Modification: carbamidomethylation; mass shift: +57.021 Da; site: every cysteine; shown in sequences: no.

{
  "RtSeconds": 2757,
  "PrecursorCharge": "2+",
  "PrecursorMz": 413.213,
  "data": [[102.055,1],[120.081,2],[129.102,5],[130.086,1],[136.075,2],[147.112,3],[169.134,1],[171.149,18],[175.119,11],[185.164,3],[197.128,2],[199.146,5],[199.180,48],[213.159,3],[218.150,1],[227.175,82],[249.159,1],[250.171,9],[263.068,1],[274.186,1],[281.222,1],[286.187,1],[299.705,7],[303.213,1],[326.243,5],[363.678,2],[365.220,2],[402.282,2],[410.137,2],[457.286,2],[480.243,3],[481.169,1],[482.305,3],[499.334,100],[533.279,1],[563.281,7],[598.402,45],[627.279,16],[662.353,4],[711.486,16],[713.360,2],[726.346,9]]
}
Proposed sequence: VVM(ox)DFAK - 0.90
Calculated mass: 824.4102 Da | Backbone bonds with an ion: 6 of 6 | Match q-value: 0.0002 | Neutral mass: 824.411 Da | Stretches of unproven order: none
Assigned peaks: [(171.149, "a2"), (627.279, "y5"), (726.346, "y6"), (563.281, "y5-CH4SO"), (129.102, "y1-H2O"), (199.146, "b2"), (662.353, "y6-CH4SO"), (147.112, "y1"), (480.243, "y4"), (365.220, "y3"), (120.081, "imm(F)"), (363.678, "y6++"), (130.086, "y1-NH3"), (218.150, "y2")]

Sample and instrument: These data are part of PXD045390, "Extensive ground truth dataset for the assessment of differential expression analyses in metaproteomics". The protein sample was treated with trypsin for digestion. Run on Orbitrap Exploris 480, fragmented with HCD.